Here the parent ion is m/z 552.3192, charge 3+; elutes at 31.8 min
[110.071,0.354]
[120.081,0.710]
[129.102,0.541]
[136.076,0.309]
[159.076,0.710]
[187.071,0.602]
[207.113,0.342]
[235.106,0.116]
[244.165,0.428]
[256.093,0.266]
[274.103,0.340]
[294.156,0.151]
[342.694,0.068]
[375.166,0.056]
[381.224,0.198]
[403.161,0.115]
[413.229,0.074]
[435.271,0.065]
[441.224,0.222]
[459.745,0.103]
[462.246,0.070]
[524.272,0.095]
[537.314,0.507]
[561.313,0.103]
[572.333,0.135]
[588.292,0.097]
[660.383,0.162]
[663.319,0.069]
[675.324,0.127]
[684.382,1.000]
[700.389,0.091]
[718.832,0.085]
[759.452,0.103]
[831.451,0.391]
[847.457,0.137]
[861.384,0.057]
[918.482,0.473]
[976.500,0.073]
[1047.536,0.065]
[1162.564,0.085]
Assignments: 462.25: y3+ | 561.31: y4+ | 660.38: y5+ | 759.45: y6+
Matches:
* KWQPDKLVVVWTR	probable, 90%
PTMs: none; Elemental formula: C79H123N21O18; Calculated mass: 1653.9355 Da; Precursor error: +0.2 ppm; Bond coverage: 4 of 12; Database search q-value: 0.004; Observed mass: 1653.936 Da; Residues whose order the peaks leave open: K1-L7, W11-R13

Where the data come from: organism=Homo sapiens. TurboID streptavidin pull-down gel bands; reduction, alkylation, in-gel trypsin digestion. Digestion: trypsin. For these spectra the fragmentation method was HCD.